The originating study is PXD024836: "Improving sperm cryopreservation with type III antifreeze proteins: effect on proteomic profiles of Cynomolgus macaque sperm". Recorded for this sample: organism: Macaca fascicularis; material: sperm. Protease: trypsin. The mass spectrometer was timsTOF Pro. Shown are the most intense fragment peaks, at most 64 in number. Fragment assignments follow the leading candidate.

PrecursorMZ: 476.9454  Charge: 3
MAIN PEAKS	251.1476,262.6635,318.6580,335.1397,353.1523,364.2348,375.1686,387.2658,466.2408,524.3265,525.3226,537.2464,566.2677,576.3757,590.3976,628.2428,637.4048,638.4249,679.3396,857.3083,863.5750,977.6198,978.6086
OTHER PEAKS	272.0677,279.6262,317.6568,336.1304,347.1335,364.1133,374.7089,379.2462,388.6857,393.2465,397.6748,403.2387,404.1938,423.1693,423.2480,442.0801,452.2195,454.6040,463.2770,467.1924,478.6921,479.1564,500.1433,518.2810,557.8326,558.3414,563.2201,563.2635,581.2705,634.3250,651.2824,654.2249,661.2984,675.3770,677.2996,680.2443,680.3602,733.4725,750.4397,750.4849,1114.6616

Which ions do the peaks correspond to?
y3 +LVR at 387.2658; y4 +H at 524.3265; y4^2 at 262.6635; y5 +I at 637.4048; y6 +L at 750.4849; y7 +L at 863.5750; y8 +N at 977.6198; y9 +H at 1114.6616; y9^2 at 557.8326; b4 at 452.2195; b5 +N at 566.2677; b6 +L at 679.3396; y6-17 at 733.4725; internal NTH-18 at 335.1397; internal NTH at 353.1523; internal NTHN at 467.1924

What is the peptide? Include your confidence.
VNTHNLLIHLVR
P(correct): 90%
Competing matches: VNTHNILIHLVR 5%

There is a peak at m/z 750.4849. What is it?
m/z 750.4849 is assigned as y6, that is, the last 6 residues (LIHLVR), charge 1+.

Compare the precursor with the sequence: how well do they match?
Calculation gives m/z 476.9526, hence an error of -15.2 ppm.

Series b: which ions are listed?
b4, b5 and b6.

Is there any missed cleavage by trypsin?
No site was missed.